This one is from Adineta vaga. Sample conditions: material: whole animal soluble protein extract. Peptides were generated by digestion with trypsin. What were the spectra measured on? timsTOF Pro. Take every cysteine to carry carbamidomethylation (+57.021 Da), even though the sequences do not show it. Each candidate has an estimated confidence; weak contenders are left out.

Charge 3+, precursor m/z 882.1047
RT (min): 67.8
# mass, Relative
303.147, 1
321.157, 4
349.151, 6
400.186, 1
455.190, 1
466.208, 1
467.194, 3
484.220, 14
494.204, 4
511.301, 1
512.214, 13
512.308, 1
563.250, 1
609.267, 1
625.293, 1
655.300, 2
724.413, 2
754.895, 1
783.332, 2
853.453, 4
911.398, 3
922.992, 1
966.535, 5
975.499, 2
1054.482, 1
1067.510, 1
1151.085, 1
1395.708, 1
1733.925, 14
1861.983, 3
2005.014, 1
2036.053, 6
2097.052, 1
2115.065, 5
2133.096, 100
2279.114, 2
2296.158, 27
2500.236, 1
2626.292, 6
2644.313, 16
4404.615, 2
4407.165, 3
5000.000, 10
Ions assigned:
mz,ion
511.301,y4
724.413,y6 +NV
853.453,y7 +E
966.535,y8 +L
1395.708,y12
754.895,y13++ +L
1733.925,y15 +PQ
1861.983,y16 +Q
2036.053,y18 +SS
2133.096,y19 +P
2296.158,y20 +Y
2500.236,y22 +GF
349.151,b4
512.214,b5 +Y
609.267,b6 +P
783.332,b8 +SS
911.398,b9 +Q
922.992,y16-NH3++
2115.065,y19-H2O
2279.114,y20-NH3
494.204,b5-H2O
321.157,a4
484.220,a5
2644.313,precursor
400.186,int PSSQ
455.190,int SGFY
625.293,int PSSQPQ
Putative IDs:
1) GSGFYPSSQPQLSNDLLENVQVHK | firm
Theoretical neutral mass: 2643.2929 Da | Cleavages seen: 12 of 23